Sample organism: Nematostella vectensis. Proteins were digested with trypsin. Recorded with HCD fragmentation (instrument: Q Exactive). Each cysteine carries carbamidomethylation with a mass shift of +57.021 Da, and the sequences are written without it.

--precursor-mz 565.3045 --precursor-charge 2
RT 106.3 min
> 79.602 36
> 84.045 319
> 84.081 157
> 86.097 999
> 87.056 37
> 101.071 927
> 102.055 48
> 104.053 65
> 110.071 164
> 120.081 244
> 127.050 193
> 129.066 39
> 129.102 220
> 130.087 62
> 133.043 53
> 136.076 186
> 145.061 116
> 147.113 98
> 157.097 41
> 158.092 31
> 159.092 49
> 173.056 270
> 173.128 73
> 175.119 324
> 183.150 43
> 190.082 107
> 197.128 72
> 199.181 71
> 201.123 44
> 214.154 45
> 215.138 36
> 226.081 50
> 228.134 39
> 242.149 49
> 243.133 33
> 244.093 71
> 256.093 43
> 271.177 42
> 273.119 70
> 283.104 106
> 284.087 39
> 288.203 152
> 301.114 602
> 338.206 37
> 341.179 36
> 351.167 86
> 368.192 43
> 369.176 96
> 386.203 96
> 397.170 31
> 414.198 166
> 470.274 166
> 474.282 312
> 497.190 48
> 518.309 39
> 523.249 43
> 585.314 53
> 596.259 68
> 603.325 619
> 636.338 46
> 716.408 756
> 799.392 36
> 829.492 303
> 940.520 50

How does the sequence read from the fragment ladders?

The precursor ion at m/z 565.3045 carries charge 2+, so its neutral mass is 1128.594 Da.

y ions: C-terminus first, starting mass water plus a proton (19.018):
y1 175.119: +156.101 = R
y2 288.203: +113.084 = L/I
y3 474.282: +186.079 = W
y4 603.325: +129.043 = E
y5 716.408: +113.083 = L/I
y6 829.492: +113.084 = L/I
Between the last y ion and the whole peptide (MH+): 300.11 = possibly H + Y, or N + W (order not shown)

b series, reading in from the N-terminus, initial value a proton (1.007):
b2 173.056: +172.049 = possibly D + G (order not shown)
b3 301.114: +128.058 = Q
b4 414.198: +113.084 = L/I

So far the sequence reads {172.049}QLLEWLR, with masses in place of the unread parts. Mass does not tell L from I, so L stands for either.

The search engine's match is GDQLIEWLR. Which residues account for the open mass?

172.049 Da is GD, whose residues add up to 172.048.
The whole peptide comes to 1128.593 Da, against 1128.594 measured.

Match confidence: almost certain, 99%
Fragment matches: {"175.119": "y1", "288.203": "y2", "474.282": "y3", "603.325": "y4", "716.408": "y5", "829.492": "y6", "173.056": "b2", "301.114": "b3", "414.198": "b4", "158.092": "y1-NH3", "271.177": "y2-NH3", "585.314": "y4-H2O", "940.520": "y7-NH3", "470.274": "y7-H2O++", "283.104": "b3-H2O", "284.087": "b3-NH3", "397.170": "b4-NH3", "145.061": "a2", "273.119": "a3", "386.203": "a4", "214.154": "internal QL-CO", "215.138": "internal IE-CO", "242.149": "internal QL", "243.133": "internal IE", "244.093": "internal DQ", "84.045": "imm(E-H2O)", "86.097": "imm(L/I)", "101.071": "imm(Q)", "102.055": "imm(E)", "159.092": "imm(W)"}